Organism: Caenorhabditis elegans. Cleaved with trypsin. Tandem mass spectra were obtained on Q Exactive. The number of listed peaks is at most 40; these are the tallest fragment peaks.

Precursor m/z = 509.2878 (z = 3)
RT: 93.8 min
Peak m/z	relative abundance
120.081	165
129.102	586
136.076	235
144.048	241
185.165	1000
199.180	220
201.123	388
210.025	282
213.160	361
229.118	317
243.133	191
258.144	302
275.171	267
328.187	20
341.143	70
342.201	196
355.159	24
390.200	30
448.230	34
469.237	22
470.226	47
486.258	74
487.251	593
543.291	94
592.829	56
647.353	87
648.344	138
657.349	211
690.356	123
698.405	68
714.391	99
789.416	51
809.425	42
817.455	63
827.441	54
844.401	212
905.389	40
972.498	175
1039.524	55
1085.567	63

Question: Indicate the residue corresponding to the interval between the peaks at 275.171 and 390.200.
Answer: That is a gap of 115.029, so it matches aspartate (D) (residue mass 115.027).

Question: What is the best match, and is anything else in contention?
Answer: VLEVIKDLEPDQK
Confidence: 0.99

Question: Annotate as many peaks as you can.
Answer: 129.102 y1-H2O; 185.165 a2; 201.123 internal EV-CO; 213.160 b2; 229.118 internal EV; 243.133 internal LE; 258.144 y2-NH3; 275.171 y2; 341.143 internal PDQ; 342.201 b3; 390.200 y3; 469.237 y4-H2O; 470.226 y4-NH3; 486.258 internal KDLE; 487.251 y4; 543.291 y9++; 592.829 y10++; 648.344 y11-H2O++; 657.349 y11++; 844.401 y7; 972.498 y8

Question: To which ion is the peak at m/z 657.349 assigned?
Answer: That's y11++ at m/z 657.349, in other words the last 11 residues (EVIKDLEPDQK), charge 2+.